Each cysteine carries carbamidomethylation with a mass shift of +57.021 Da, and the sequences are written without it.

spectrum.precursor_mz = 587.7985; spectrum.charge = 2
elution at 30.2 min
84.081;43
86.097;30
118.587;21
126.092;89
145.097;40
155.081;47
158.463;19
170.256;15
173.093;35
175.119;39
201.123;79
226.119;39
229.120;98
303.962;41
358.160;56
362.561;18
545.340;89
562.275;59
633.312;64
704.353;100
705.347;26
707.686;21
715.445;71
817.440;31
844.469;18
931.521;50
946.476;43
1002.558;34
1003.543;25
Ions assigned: 704.353 = y6, 229.120 = b2, 126.092 = imm(K(ac)-NH3), 201.123 = a2, 633.312 = y5, 562.275 = y4, 358.160 = b3, 946.476 = y8, 175.119 = y1, 817.440 = y7, 86.097 = imm(L/I)
Proposed peptide: VEEIAAGK(ac)CR - 99%
Modifications: acetylation on K8
Molecular formula: C48H83N15O17S
Bond coverage: 6 of 9
Protein match: Large ribosomal subunit protein eL20 (Rpl18a, P62717)
Taxon: Mus musculus
Precursor neutral mass: 1173.582 Da

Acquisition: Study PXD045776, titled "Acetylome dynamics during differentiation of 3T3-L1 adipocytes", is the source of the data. Organism: Mus musculus. Urea lysis, reduction, alkylation, trypsin digestion; acetyl-lysine peptide immunoaffinity enrichment (PTMScan kit); label-free nano-LC (C18, 170 min gradient) on Q Exactive HF, positive mode, data-dependent top 10 acquisition. The sample: strain: 3T3-L1; material: differentiating adipocyte cells; extract: acetyl-lysine peptide immunoaffinity enrichment. The proteins underwent trypsin digestion. What were the spectra measured on? Q Exactive HF.